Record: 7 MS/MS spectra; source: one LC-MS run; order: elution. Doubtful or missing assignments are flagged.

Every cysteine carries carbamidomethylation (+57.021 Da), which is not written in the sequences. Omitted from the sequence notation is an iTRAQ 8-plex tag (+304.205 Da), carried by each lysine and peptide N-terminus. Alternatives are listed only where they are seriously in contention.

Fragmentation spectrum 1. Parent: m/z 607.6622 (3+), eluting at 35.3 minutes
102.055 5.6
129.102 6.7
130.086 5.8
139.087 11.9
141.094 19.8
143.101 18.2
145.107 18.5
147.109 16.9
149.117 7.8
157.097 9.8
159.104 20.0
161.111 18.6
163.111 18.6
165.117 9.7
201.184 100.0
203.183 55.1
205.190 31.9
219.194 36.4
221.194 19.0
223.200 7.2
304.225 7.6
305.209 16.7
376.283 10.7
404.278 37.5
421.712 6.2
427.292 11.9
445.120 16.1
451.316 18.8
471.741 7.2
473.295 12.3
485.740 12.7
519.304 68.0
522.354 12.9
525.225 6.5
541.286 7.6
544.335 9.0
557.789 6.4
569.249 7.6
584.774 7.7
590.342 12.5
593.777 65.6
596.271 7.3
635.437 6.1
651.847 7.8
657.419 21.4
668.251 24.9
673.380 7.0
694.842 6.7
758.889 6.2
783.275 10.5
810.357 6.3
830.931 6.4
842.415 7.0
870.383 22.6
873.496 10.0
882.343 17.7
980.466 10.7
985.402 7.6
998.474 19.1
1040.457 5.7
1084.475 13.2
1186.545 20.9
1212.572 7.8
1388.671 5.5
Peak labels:
451.32 y(1) +K
522.35 y(2) +A
635.44 y(3) +L
873.50 y(5) +TD(+21.98)
651.85 y(9)++
404.28 b(1) +V
519.30 b(2) +D
590.34 b(3) +A
1186.55 b(8)
673.38 b(4)-H2O
376.28 a(1)
102.06 Imm-E
305.21 tag ion
Possible sequences:
- VDATEQTDLAK + a sodium ion in place of a proton (+21.982 Da) (site open), 90%

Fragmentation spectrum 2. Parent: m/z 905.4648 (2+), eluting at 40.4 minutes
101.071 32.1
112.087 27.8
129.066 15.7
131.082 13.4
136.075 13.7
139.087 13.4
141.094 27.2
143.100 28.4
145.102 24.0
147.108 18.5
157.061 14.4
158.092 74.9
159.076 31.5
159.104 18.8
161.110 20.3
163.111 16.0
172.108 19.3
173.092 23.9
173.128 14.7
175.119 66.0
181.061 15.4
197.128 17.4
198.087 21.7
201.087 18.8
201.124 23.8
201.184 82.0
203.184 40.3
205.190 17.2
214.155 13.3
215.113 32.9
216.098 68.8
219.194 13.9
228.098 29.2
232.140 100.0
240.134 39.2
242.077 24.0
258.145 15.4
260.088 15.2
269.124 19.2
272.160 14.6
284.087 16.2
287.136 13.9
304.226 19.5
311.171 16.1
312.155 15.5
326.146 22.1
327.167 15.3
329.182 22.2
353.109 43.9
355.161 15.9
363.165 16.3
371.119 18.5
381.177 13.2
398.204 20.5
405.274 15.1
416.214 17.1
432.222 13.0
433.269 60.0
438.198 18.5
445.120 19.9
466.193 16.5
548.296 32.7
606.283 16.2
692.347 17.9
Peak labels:
175.12 y(1) +R
232.14 y(2) +G
432.22 y(4) +AE
606.28 y(6) +SS
433.27 b(1) +Q
548.30 b(2) +N(+0.98)
692.35 b(4) +GS
158.09 y(1)-NH3
215.11 y(2)-NH3
405.27 a(1)
240.13 GSL-H2O internal
242.08 N(+0.98)GS-H2O internal
258.15 GSL internal
260.09 N(+0.98)GS internal
269.12 ASQ-H2O internal
272.16 SLA internal
287.14 ASQ internal
311.17 SQI-H2O internal
329.18 SQI internal
416.21 SQIS internal
101.07 Imm-Q
112.09 Imm-R-NH3
Possible sequences:
- QN(+0.98)GSLASQISSAEGR, 65%

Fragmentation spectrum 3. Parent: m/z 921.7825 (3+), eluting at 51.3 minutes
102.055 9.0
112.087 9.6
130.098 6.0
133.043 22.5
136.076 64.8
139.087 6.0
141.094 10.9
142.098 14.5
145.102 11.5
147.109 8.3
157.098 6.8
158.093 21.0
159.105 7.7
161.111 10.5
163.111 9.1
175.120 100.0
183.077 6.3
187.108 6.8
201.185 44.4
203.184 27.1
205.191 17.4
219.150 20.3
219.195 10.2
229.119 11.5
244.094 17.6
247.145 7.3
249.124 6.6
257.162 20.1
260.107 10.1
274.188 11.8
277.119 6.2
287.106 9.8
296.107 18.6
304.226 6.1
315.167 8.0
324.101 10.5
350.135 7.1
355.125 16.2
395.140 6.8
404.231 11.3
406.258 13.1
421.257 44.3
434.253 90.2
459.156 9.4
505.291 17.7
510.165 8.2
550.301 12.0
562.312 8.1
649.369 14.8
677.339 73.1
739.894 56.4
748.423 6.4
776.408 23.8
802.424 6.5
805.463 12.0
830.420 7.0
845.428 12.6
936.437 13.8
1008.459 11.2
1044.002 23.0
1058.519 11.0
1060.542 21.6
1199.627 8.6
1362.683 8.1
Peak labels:
175.12 y(1) +R
274.19 y(2) +V
421.26 y(3) +F
550.30 y(4) +E
649.37 y(5) +V
748.42 y(6) +V
805.46 y(7) +G
1060.54 y(10) +D(-18.01)GT
739.89 y(13)++ +VYR
1044.00 y(18)++
434.25 b(1) +E
505.29 b(2) +A
562.31 b(3) +G
677.34 b(4) +D
776.41 b(5) +V
936.44 b(6) +C
1008.46 b(16)++
158.09 y(1)-NH3
257.16 y(2)-NH3
404.23 y(3)-NH3
1199.63 y(11)-NH3
1362.68 y(12)-NH3
406.26 a(1)
157.10 GV internal
219.15 FV-CO internal
229.12 VE internal
244.09 AGD internal
247.15 FV internal
249.12 EF-CO internal
260.11 VC internal
277.12 EF internal
296.11 CY-CO internal
315.17 GTGV internal
324.10 CY internal
350.14 YAD internal
395.14 CYA internal
510.17 CYAD internal
102.06 Imm-E
112.09 Imm-R-NH3
133.04 Imm-C(cam)
136.08 Imm-Y
Possible sequences:
- EAGDVCYADVYRD(-18.01)GTGVVEFVR, 45%
- EAGDVCYADVYRDGT(-18.01)GVVEFVR, 45%

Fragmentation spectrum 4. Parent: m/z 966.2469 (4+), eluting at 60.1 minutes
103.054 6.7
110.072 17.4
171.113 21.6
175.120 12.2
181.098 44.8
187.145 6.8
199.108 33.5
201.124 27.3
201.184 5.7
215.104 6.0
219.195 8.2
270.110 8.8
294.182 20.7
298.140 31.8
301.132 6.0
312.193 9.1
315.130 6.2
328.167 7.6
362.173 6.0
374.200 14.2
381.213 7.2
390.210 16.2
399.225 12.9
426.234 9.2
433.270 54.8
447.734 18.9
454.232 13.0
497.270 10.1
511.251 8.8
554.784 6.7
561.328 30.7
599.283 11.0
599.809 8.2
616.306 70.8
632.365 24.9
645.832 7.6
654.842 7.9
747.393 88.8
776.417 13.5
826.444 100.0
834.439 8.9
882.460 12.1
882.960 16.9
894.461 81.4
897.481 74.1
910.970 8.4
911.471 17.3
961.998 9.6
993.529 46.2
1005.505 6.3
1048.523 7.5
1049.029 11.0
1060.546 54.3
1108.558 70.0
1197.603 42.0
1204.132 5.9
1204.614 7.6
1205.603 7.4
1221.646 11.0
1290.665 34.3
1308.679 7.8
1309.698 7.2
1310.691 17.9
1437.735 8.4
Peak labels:
175.12 y(1) +R
390.21 y(3) +TN
616.31 y(5) +PE
826.44 y(7) +PI
897.48 y(8) +A
1060.55 y(9) +Y
1197.60 y(10) +H
1310.69 y(11) +I
776.42 y(14)++ +GAI
882.46 y(16)++ +PN(+0.98)
910.97 y(17)++ +G
1048.52 y(20)++ +SST
1204.13 y(23)++ +PTI
433.27 b(1) +Q
561.33 b(2) +Q
632.37 b(3) +A
747.39 b(4) +D
894.46 b(5) +F
993.53 b(6) +V
1108.56 b(7) +D
1221.65 b(8) +L
1308.68 b(9) +S
1204.61 b(8)-NH3
1290.67 b(9)-H2O
1437.74 b(10)-H2O
962.00 p-NH3++++
171.11 PT-CO internal
181.10 PT-H2O internal
199.11 PT internal
201.12 LS internal
215.10 VD internal
270.11 GPN(+0.98) internal
294.18 PTI-H2O internal
301.13 HY internal
312.19 PTI internal
315.13 QAD internal
362.17 DFV internal
399.23 PTIS internal
454.23 PN(+0.98)GAI internal
110.07 Imm-H
882.96 y(16)++ M+1
911.47 y(17)++ M+1
1049.03 y(20)++ M+1
1205.60 b(8)-NH3 M+1
1309.70 b(9) M+1
Possible sequences:
- QQADFVDLSFPTISSTGPN(+0.98)GAIIHYAPIPETNR, 90%
Molecular formula: C166[13C]7H265N44[15N]O55

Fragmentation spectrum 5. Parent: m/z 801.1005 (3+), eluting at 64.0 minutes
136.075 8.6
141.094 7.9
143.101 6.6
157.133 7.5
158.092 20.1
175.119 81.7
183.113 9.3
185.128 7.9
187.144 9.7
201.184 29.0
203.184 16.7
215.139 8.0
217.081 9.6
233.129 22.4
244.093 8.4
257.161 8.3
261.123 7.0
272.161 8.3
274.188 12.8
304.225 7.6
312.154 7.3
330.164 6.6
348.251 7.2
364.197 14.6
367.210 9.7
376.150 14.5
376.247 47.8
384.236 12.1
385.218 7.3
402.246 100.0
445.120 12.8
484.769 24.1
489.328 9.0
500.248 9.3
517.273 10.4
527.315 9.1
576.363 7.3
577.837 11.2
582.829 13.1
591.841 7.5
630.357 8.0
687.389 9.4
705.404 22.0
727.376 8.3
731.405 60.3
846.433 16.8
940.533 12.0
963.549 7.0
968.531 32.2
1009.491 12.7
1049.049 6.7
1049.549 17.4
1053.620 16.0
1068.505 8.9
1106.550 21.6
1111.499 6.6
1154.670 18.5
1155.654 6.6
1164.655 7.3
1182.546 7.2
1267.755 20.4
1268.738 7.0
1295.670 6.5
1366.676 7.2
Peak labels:
175.12 y(1) +R
274.19 y(2) +V
402.25 y(3) +Q
517.27 y(4) +D
630.36 y(5) +L
731.41 y(6) +T
846.43 y(7) +D
1009.49 y(8) +Y
1106.55 y(9) +P
376.25 b(1) +A
576.36 b(3) +LS
968.53 b(7)
158.09 y(1)-NH3
257.16 y(2)-NH3
384.24 y(3)-H2O
385.22 y(3)-NH3
500.25 y(4)-NH3
1164.66 b(9)-H2O
348.25 a(1)
940.53 a(7)
157.13 IA-CO internal
185.13 IA internal
187.14 IT-CO internal
215.14 IT internal
217.08 DT internal
233.13 PY-CO internal
244.09 DQ internal
261.12 PY internal
272.16 GIT internal
312.15 DTL-H2O internal
330.16 DTL internal
376.15 PYD internal
136.08 Imm-Y
Possible sequences:
- ALSEIAGITLPYDTLDQVR with a sodium ion in place of a proton (+21.982 Da) (unlocalised), 90%

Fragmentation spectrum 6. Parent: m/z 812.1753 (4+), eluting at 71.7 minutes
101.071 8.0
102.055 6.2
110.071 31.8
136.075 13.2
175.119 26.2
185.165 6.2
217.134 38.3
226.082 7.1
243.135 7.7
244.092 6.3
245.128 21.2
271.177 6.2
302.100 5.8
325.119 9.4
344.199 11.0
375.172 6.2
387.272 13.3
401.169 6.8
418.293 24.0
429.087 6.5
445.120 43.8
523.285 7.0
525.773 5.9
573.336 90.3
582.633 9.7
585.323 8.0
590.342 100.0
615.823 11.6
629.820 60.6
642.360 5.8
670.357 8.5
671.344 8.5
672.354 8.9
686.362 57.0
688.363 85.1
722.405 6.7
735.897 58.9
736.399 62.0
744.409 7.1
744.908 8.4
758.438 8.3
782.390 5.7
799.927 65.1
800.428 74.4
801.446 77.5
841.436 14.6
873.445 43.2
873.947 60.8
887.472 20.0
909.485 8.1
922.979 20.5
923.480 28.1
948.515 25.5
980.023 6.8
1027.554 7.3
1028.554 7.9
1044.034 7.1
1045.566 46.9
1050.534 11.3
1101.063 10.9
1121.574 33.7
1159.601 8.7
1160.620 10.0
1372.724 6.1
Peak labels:
175.12 y(1) +R
387.27 y(3) +VI
573.34 y(5) +GE
688.36 y(6) +N(+0.98)
801.45 y(7) +L
948.52 y(8) +F
1045.57 y(9) +P
523.29 y(9)++
1159.60 y(10) +N
418.29 b(1) +L
590.34 b(3) +GD
758.44 b(5) +PA
887.47 b(6) +E
1050.53 b(7) +Y
1121.57 b(8) +A
629.82 b(9)++ +H
686.36 b(10)++ +L
735.90 b(11)++ +V
799.93 b(12)++ +Q
873.45 b(13)++ +M(+15.99)
922.98 b(14)++ +V
1044.03 b(16)++ +IE
1101.06 b(17)++ +N
271.18 y(2)-NH3
670.36 y(6)-H2O
1027.55 y(9)-H2O
217.13 PF-CO internal
226.08 EN-H2O internal
243.14 IE internal
244.09 EN internal
245.13 PF internal
302.10 N(+0.98)GE internal
375.17 VQM(+15.99) internal
401.17 N(+0.98)GEV internal
101.07 Imm-Q
102.06 Imm-E
110.07 Imm-H
136.08 Imm-Y
736.40 b(11)++ M+1
800.43 b(12)++ M+1
873.95 b(13)++ M+1
923.48 b(14)++ M+1
1028.55 y(9)-H2O M+1
1160.62 y(10) M+1
Possible sequences:
- LGDPAEYAHLVQM(+15.99)VIENPFLN(+0.98)GEVIR, 99%
Molecular formula: C139[13C]7H229N36[15N]O44S

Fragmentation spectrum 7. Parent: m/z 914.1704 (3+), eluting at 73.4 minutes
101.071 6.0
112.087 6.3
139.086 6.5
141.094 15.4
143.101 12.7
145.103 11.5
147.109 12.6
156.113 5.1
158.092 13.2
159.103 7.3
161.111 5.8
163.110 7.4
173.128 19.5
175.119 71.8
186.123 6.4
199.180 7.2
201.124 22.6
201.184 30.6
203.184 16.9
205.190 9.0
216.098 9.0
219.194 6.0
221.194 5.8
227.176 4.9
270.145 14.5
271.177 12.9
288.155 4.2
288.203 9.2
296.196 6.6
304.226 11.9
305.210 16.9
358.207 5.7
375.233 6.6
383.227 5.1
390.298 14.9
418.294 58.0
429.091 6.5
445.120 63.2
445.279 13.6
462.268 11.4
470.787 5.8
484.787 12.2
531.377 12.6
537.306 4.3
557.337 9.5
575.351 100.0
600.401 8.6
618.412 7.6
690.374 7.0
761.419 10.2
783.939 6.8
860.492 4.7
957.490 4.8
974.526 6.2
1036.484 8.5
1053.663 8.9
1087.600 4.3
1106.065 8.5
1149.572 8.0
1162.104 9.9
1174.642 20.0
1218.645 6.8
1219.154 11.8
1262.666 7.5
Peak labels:
175.12 y(1) +R
288.20 y(2) +L
375.23 y(3) +S
462.27 y(4) +S
575.35 y(5) +L
690.37 y(6) +D
761.42 y(7) +A
860.49 y(8) +V
974.53 y(9) +N
1087.60 y(10) +L
1174.64 y(11) +S
1162.10 y(21)++
418.29 b(1) +I
531.38 b(2) +I
618.41 b(3) +S
158.09 y(1)-NH3
271.18 y(2)-NH3
358.21 y(3)-NH3
557.34 y(5)-H2O
957.49 y(9)-NH3
600.40 b(3)-H2O
390.30 a(1)
173.13 IS-CO internal
199.18 LL-CO internal
201.12 IS internal
216.10 SQ internal
227.18 LL internal
270.15 SLS-H2O internal
288.16 SLS internal
101.07 Imm-Q
112.09 Imm-R-NH3
305.21 tag ion
Possible sequences:
- IISLSQLLQEDSLNVADLSSLR plus a sodium ion in place of a proton (+21.982 Da), site not determined, 90%

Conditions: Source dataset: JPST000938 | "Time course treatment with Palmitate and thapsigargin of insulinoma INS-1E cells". The sample was obtained from Rattus rattus. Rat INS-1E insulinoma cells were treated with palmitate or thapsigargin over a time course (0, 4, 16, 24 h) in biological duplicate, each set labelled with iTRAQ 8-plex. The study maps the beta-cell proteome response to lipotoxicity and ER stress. Sample details: material: INS-1E insulinoma cells; strain: INS-1E. Cleavage enzyme: trypsin. Instrument = LTQ Orbitrap Velos; fragmentation = HCD.